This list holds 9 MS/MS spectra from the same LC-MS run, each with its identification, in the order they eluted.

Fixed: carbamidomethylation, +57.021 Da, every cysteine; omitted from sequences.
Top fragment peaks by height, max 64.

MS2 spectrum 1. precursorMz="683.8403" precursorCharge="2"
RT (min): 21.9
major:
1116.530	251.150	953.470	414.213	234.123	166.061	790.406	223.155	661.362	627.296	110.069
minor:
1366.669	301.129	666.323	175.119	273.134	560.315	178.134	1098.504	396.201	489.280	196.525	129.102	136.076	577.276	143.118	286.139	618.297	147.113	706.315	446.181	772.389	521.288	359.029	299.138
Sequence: LHYYETASNLR
Assignment confidence: 99%
Lower-ranked matches: none in contention
Explained intensity: 85% | Cleavages seen: 8 of 10 | Species: Sordaria macrospora | Neutral mass: 1365.666 Da
Matched peaks: 110.069 -> immonium H, 136.076 -> immonium Y, 175.119 -> y1, 223.155 -> a2, 251.150 -> b2, 273.134 -> HY-CO internal, 301.129 -> HY internal, 396.201 -> b3-H2O, 414.213 -> b3, 489.280 -> y4, 560.315 -> y5, 577.276 -> b4, 618.297 -> y10-H2O++, 627.296 -> y10++, 661.362 -> y6, 706.315 -> b5, 772.389 -> y7-H2O, 790.406 -> y7, 953.470 -> y8, 1116.530 -> y9, 1366.669 -> precursor

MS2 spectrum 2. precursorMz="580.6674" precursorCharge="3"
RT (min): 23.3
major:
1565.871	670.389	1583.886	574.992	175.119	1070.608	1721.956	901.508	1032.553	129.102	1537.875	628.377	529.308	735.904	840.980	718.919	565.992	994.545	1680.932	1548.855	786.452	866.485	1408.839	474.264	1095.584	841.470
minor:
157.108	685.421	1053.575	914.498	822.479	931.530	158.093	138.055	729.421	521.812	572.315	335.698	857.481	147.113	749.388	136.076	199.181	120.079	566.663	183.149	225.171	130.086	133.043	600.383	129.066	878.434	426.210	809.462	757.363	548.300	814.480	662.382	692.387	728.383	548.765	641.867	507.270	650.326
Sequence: RLSTAVTGAGRPVGLER
Assignment confidence: 99%
Lower-ranked matches: none in contention
Explained intensity: 64% | Cleavages seen: 15 of 16 | Species: Sordaria macrospora | Neutral mass: 1738.980 Da
Matched peaks: 129.066 -> GA internal, 157.108 -> y1-H2O, 158.093 -> y1-NH3, 175.119 -> y1, 335.698 -> y6++, 474.264 -> y4, 529.308 -> b5, 548.300 -> y11-NH3++, 574.992 -> precursor-NH3+++, 600.383 -> a6, 628.377 -> b6, 641.867 -> y13++, 662.382 -> b14++, 670.389 -> y6, 692.387 -> y14++, 718.919 -> b15++, 729.421 -> b7, 735.904 -> y15++, 786.452 -> b8, 809.462 -> y7-NH3, 857.481 -> b9, 866.485 -> y8-NH3, 914.498 -> b10, 994.545 -> y10-NH3, 1053.575 -> b11-NH3, 1070.608 -> b11, 1095.584 -> y11-NH3, 1537.875 -> a16, 1548.855 -> b16-NH3, 1565.871 -> b16, 1583.886 -> y16

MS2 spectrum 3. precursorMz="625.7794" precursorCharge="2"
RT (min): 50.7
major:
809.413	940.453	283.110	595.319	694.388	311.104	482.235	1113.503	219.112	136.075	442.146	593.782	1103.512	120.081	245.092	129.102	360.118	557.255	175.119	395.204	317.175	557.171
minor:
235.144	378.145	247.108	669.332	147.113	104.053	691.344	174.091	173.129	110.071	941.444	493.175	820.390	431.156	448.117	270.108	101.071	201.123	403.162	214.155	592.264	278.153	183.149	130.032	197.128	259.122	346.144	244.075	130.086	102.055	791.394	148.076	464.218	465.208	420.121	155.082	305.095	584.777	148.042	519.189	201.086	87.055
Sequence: M[Oxidation]YMDVLSGYR
Assignment confidence: 99%
Lower-ranked matches: none in contention
Explained intensity: 69% | Cleavages seen: 8 of 9 | Species: Sordaria macrospora | Neutral mass: 1249.544 Da
Matched peaks: 104.053 -> immonium M, 136.075 -> immonium Y, 173.129 -> LS-CO internal, 175.119 -> y1, 201.123 -> LS internal, 247.108 -> b2-CH4SO, 283.110 -> a2, 311.104 -> b2, 346.144 -> MDV internal, 378.145 -> b3-CH4SO, 395.204 -> y3, 442.146 -> b3, 465.208 -> y4-NH3, 482.235 -> y4, 493.175 -> b4-CH4SO, 557.171 -> b4, 593.782 -> precursor-CH4SO++, 595.319 -> y5, 694.388 -> y6, 809.413 -> y7, 940.453 -> y8, 1103.512 -> y9

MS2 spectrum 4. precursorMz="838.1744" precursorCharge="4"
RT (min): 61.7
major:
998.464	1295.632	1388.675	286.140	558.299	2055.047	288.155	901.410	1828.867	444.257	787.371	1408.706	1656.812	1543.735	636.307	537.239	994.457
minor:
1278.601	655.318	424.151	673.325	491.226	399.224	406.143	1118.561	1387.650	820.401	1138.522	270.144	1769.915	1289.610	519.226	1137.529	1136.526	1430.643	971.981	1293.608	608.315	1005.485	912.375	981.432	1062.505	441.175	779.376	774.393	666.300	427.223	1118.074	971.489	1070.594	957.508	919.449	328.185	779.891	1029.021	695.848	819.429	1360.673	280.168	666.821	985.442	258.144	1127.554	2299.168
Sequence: ADVLVDENEPPRELNHILPTVPNNDNPATR
Assignment confidence: 90%
Lower-ranked matches: none in contention
Explained intensity: 61% | Cleavages seen: 12 of 29 | Species: Sordaria macrospora | Neutral mass: 3348.668 Da
Matched peaks: 258.144 -> a3, 270.144 -> PAT internal, 286.140 -> b3, 328.185 -> DVL internal, 399.224 -> b4, 441.175 -> PNND internal, 444.257 -> y4, 491.226 -> y9-NH3++, 558.299 -> y5, 655.318 -> y6-H2O, 673.325 -> y6, 787.371 -> y7, 901.410 -> y8, 971.489 -> b17++, 981.432 -> y9-NH3, 985.442 -> b9, 998.464 -> y9, 1118.074 -> b20-H2O++, 1118.561 -> b20-NH3++, 1278.601 -> y12-NH3, 1295.632 -> y12, 1360.673 -> y24-NH3++, 1408.706 -> y13, 1828.867 -> b16, 2055.047 -> b18

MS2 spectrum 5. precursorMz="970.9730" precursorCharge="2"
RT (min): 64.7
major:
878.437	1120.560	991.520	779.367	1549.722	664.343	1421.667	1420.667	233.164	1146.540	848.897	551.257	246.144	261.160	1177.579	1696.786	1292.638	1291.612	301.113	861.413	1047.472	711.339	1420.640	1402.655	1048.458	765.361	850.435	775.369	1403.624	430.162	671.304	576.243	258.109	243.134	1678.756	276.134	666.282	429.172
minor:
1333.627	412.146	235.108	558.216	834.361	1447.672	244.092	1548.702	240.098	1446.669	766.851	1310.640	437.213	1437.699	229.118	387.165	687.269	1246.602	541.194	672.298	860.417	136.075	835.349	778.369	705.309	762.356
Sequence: AYLFNSVVNVETGDAGER
Assignment confidence: 90%
Lower-ranked matches: none in contention
Explained intensity: 9% | Cleavages seen: 6 of 17 | Species: Sordaria macrospora | Neutral mass: 1939.931 Da
Matched peaks: 136.075 -> immonium Y, 235.108 -> b2, 705.309 -> y7, 778.369 -> b7-NH3, 834.361 -> y8, 1047.472 -> y10, 1146.540 -> y11, 1446.669 -> y14, 1447.672 -> y14 isotope

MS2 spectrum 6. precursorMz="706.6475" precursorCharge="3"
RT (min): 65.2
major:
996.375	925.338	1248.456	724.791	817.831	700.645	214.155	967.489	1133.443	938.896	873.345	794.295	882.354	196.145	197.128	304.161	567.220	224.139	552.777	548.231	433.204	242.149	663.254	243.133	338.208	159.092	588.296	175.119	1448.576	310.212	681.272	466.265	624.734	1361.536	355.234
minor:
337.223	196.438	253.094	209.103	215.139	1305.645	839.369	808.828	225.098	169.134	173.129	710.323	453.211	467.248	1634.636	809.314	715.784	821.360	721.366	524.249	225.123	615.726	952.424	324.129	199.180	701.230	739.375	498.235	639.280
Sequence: QLIEWSIDHAMMDDEER
Assignment confidence: 99%
Lower-ranked matches: none in contention
Explained intensity: 89% | Cleavages seen: 15 of 16 | Species: Sordaria macrospora | Neutral mass: 2116.921 Da
Matched peaks: 159.092 -> immonium W, 175.119 -> y1, 209.103 -> HA internal, 214.155 -> a2, 215.139 -> IE-CO internal, 224.139 -> b2-H2O, 225.098 -> DH-CO internal, 225.123 -> b2-NH3, 242.149 -> b2, 243.133 -> IE internal, 253.094 -> DH internal, 304.161 -> y2, 324.129 -> DHA internal, 337.223 -> b3-H2O, 338.208 -> b3-NH3, 355.234 -> b3, 433.204 -> y3, 453.211 -> SIDH internal, 466.265 -> b4-H2O, 467.248 -> b4-NH3, 548.231 -> y4, 552.777 -> b9-H2O++, 567.220 -> y9++, 588.296 -> b10-H2O++, 615.726 -> y10-H2O++, 624.734 -> y10++, 663.254 -> y5, 681.272 -> y11++, 700.645 -> precursor-H2O+++, 715.784 -> y12-H2O++, 724.791 -> y12++, 739.375 -> b6-H2O, 794.295 -> y6, 808.828 -> y13-H2O++, 809.314 -> y13-NH3++, 817.831 -> y13++, 873.345 -> y14-H2O++, 882.354 -> y14++, 925.338 -> y7, 938.896 -> y15++, 967.489 -> b8-H2O, 996.375 -> y8, 1133.443 -> y9, 1248.456 -> y10, 1361.536 -> y11, 1448.576 -> y12, 1634.636 -> y13

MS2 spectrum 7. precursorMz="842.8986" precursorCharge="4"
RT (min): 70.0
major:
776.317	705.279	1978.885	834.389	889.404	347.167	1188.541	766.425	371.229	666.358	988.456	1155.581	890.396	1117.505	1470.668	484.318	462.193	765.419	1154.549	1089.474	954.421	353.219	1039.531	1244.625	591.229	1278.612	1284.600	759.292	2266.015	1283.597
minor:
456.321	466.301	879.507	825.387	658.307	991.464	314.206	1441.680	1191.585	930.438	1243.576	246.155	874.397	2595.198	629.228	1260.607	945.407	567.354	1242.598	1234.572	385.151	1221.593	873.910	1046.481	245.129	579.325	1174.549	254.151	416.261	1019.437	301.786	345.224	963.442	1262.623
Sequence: TVIGITFGNSNSSIACTVDDKAEVIANEDGDR
Assignment confidence: 90%
Lower-ranked matches: none in contention
Explained intensity: 50% | Cleavages seen: 15 of 31 | Species: Sordaria macrospora | Neutral mass: 3367.565 Da
Matched peaks: 314.206 -> b3, 347.167 -> y3, 353.219 -> b4-H2O, 371.229 -> b4, 462.193 -> y4, 466.301 -> b5-H2O, 484.318 -> b5, 567.354 -> b6-H2O, 591.229 -> y5, 705.279 -> y6, 759.292 -> y7-NH3, 776.317 -> y7, 873.910 -> y16++, 889.404 -> y8, 945.407 -> y17-NH3++, 988.456 -> y9, 1117.505 -> y10, 1188.541 -> y11, 1191.585 -> b12, 1260.607 -> b13-H2O, 1278.612 -> b13

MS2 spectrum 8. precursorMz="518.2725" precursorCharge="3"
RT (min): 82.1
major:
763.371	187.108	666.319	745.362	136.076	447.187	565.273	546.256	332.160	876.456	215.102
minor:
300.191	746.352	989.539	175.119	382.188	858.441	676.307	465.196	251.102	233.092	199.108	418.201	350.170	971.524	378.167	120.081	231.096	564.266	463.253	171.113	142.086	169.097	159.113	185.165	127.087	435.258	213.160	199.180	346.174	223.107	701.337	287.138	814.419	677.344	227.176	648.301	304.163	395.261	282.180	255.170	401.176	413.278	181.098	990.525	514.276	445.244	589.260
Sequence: DVYSVILPTFNER
Assignment confidence: 99%
Lower-ranked matches: none in contention
Explained intensity: 89% | Cleavages seen: 11 of 12 | Species: Sordaria macrospora | Neutral mass: 1551.796 Da
Matched peaks: 120.081 -> immonium F, 136.076 -> immonium Y, 171.113 -> PT-CO internal, 175.119 -> y1, 181.098 -> PT-H2O internal, 185.165 -> VI-CO internal, 187.108 -> a2, 199.108 -> PT internal, 199.180 -> IL-CO internal, 213.160 -> VI internal, 215.102 -> b2, 223.107 -> YS-CO internal, 227.176 -> IL internal, 233.092 -> YS-H2O internal, 251.102 -> YS internal, 282.180 -> SVI-H2O internal, 287.138 -> y2-NH3, 300.191 -> SVI internal, 304.163 -> y2, 346.174 -> PTF internal, 350.170 -> a3, 378.167 -> b3, 382.188 -> y6++, 401.176 -> y3-NH3, 413.278 -> SVIL internal, 418.201 -> y3, 447.187 -> b4-H2O, 463.253 -> YSVI internal, 465.196 -> b4, 546.256 -> b5-H2O, 564.266 -> b5, 565.273 -> y4, 589.260 -> PTFNE internal, 666.319 -> y5, 677.344 -> b6, 745.362 -> y6-H2O, 746.352 -> y6-NH3, 763.371 -> y6, 858.441 -> y7-H2O, 876.456 -> y7, 971.524 -> y8-H2O, 989.539 -> y8

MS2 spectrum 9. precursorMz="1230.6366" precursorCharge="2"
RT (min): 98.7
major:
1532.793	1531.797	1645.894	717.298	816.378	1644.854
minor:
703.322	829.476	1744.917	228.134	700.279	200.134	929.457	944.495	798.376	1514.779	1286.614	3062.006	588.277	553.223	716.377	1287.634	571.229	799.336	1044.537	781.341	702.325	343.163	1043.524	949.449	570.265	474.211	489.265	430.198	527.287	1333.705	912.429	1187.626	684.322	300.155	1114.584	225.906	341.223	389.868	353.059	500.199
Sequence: NIDSSAEVIPTFEIDLNLAGDVK
Assignment confidence: 90%
Lower-ranked matches: none in contention
Explained intensity: 43% | Cleavages seen: 10 of 22 | Species: Sordaria macrospora | Neutral mass: 2459.259 Da
Matched peaks: 228.134 -> b2, 300.155 -> AEV internal, 343.163 -> b3, 430.198 -> b4, 489.265 -> y5, 500.199 -> b5-NH3, 571.229 -> b6-NH3, 700.279 -> b7-NH3, 717.298 -> b7, 798.376 -> b8-H2O, 799.336 -> b8-NH3, 816.378 -> b8, 829.476 -> y8, 912.429 -> b9-NH3, 929.457 -> b9, 944.495 -> y9, 1333.705 -> y12, 1514.779 -> y14-NH3, 1531.797 -> y14, 1644.854 -> y15

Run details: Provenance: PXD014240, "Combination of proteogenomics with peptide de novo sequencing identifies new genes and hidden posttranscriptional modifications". Sample organism: Sordaria macrospora. Cleaved with trypsin.